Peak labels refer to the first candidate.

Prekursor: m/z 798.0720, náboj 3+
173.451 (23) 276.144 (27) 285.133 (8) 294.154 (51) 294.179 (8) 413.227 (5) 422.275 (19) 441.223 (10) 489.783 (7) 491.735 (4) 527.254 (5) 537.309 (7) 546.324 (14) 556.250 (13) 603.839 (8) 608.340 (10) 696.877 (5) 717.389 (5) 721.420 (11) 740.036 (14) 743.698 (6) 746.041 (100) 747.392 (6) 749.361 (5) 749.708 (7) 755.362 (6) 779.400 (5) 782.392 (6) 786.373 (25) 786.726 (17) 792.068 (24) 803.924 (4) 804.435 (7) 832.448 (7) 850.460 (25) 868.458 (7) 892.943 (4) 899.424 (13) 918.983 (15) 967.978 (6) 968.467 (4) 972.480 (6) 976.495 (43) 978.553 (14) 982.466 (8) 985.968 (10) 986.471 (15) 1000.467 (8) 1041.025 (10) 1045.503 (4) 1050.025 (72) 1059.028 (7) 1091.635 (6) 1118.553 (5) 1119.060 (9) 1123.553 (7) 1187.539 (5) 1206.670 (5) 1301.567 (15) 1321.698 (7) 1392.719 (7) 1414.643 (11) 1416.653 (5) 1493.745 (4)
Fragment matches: 294.179 y2, 422.275 y3, 537.309 y4, 608.340 y5, 721.420 y6, 850.460 y7, 978.553 y8, 489.783 y8++, 1091.635 y9, 546.324 y9++, 1206.670 y10, 603.839 y10++, 1321.698 y11, 1392.719 y12, 696.877 y12++, 747.392 y13++, 803.924 y14++, 868.458 y15++, 918.983 y16++, 976.495 y17++, 1118.553 y19++, 746.041 y19+++, 294.154 b3, 441.223 b4, 556.250 b5, 899.424 b8, 1000.467 b9, 1301.567 b12, 1414.643 b13, 892.943 b16++, 985.968 b18++, 1050.025 b19++, 1123.553 b20++, 832.448 y7-H2O, 967.978 y17-NH3++, 276.144 b3-H2O, 982.466 b9-H2O, 491.735 b9-H2O++, 527.254 b10-H2O++, 1041.025 b19-H2O++, 413.227 a4, 972.480 a9, 792.068 precursor-H2O+++, 285.133 int(HF), 986.471 b18++ iso1, 1119.060 y19++ iso1
Shortlist:
#1 GVHFDTELTADDLKELADKFK, near certain, 99%
Molecular formula: C107H166N26O36
Calculated monoisotopic mass: 2391.1958 Da
Error: -0.7 ppm
Bonds covered: 19 of 20
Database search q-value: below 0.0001
Protein: Pyruvate, phosphate dikinase (ppdK, A0A3E2VQK9)
Protein positions: 164-184
Observed mass: 2391.194 Da
Order taken from the database: G1-V2

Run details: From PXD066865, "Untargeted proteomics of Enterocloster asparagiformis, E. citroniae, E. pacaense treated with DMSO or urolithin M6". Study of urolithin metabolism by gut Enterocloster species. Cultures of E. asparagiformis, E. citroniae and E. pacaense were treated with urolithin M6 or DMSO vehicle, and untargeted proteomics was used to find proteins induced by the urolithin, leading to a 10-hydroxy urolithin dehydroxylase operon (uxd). Experimental condition: material: cell lysate; treatment: vehicle (DMSO); time: 4 h. Digestion protease: trypsin. The mass spectrometer used for acquisition was Orbitrap Fusion.